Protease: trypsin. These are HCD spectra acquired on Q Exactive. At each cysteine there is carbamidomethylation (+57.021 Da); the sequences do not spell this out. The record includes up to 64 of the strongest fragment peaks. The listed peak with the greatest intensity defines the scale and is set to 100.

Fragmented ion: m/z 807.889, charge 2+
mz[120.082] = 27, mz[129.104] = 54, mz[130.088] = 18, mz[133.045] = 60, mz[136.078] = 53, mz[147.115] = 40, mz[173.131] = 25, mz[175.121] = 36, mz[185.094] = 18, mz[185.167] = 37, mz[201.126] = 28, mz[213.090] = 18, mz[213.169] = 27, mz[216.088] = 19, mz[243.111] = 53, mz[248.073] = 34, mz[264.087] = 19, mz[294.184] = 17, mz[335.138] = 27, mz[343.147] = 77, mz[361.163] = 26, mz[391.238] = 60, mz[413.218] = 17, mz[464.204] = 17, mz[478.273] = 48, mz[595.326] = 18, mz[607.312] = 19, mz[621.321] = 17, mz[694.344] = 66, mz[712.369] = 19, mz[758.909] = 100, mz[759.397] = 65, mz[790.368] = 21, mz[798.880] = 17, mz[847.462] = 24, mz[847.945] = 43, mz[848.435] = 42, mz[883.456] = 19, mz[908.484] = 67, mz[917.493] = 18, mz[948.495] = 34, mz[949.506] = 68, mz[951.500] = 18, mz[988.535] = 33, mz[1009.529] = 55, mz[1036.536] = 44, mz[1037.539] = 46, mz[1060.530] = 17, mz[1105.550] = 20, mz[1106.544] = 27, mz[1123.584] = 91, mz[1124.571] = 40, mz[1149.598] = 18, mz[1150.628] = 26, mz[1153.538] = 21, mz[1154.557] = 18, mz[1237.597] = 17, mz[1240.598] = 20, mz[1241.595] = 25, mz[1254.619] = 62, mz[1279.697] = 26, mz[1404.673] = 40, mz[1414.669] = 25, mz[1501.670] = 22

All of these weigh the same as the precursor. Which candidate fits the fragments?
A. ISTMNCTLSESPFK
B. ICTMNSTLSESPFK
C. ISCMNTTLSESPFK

ISCMNTTLSESPFK, option C. Matching b and y ions: 9 for A, 9 for B and 12 for C.

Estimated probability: 99%
Fragment assignments: y10 1123.58, b3-H2O 343.15, y8 908.48, y6 694.34, y11 1254.62, immonium C(cam) 133.05, y3 391.24, y9 1009.53, y1-H2O 129.10, y4 478.27, y1 147.12, b2 201.13, y10-NH3 1106.54, immonium F 120.08, b3 361.16, y12 1414.67, a2 173.13, y13 1501.67, y10-H2O 1105.55, y5 607.31, y1-NH3 130.09, y11-NH3 1237.60, y2 294.18, prec-H2O^2 798.88